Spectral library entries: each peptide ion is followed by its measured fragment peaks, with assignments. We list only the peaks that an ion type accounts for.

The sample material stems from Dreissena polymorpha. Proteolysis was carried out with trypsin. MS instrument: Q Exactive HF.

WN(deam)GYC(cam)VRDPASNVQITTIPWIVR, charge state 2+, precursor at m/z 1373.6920
284.1385	9	PW internal
397.2231	9	IPW internal
573.3474	2	y4+
653.3752	13	y5-NH3+
670.4043	23	y5+
783.4839	2	y6+
884.5482	2	y7+
937.4033	6	b7+
985.5913	7	y8+
1035.4115	6	b8-NH3+
1052.4281	43	b8+
1214.6260	2	y21-NH3++
1223.1356	100	y21++
1226.7139	3	y10+
1271.6342	2	y22-H2O++
1280.6689	6	y22++
1364.6897	12	precursor-H2O++
1365.1935	27	precursor-NH3++
1526.8553	2	y13+
1694.9592	64	y15+
1792.9338	3	y16-NH3+
1809.9698	8	y16+
2076.9956	6	b18+
Confidence: secure